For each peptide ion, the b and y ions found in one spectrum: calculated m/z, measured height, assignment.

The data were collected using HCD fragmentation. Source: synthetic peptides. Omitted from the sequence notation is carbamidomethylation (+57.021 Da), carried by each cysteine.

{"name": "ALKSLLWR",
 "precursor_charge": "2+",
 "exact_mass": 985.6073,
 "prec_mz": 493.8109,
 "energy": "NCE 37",
 "peakList": [[175.119, 14, "y(1)"], [185.128, 5, "b(2)"], [361.198, 7, "y(2)"], [400.255, 3, "b(4)"], [401.750, 9, "y(6)²⁺"], [474.282, 12, "y(3)"], [513.340, 1, "b(5)"], [587.366, 20, "y(4)"], [674.398, 100, "y(5)"], [802.493, 44, "y(6)"], [915.577, 2, "y(7)"]]}

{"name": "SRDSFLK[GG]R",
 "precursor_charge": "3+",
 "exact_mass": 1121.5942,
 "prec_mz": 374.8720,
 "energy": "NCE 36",
 "peakList": [[175.119, 100, "y(1)"], [244.140, 11, "b(2)"], [359.167, 34, "b(3)"], [417.257, 80, "y(2)"], [446.199, 80, "b(4)"], [530.341, 50, "y(3)"], [593.268, 43, "b(5)"], [706.352, 6, "b(6)"]]}

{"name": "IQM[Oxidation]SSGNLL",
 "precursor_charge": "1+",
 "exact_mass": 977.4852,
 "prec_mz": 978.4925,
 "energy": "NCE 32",
 "peakList": [[242.150, 100, "b(2)"], [389.185, 64, "b(3)"], [476.217, 19, "b(4)"], [563.249, 10, "b(5)"], [620.271, 10, "b(6)"], [734.314, 34, "b(7)"], [737.350, 11, "y(7)"], [847.398, 34, "b(8)"]]}

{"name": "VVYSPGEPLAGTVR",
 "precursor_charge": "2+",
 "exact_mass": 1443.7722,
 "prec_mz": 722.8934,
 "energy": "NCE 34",
 "peakList": [[175.119, 8, "y(1)"], [199.144, 44, "b(2)"], [274.187, 2, "y(2)"], [357.219, 6, "y(7)²⁺"], [362.207, 9, "b(3)"], [375.235, 1, "y(3)"], [432.257, 9, "y(4)"], [449.239, 4, "b(4)"], [498.777, 23, "y(10)²⁺"], [503.294, 9, "y(5)"], [542.293, 2, "y(11)²⁺"], [616.378, 4, "y(6)"], [713.430, 91, "y(7)"], [842.473, 7, "y(8)"], [899.495, 25, "y(9)"], [996.547, 100, "y(10)"], [1083.579, 31, "y(11)"], [1246.643, 31, "y(12)"]]}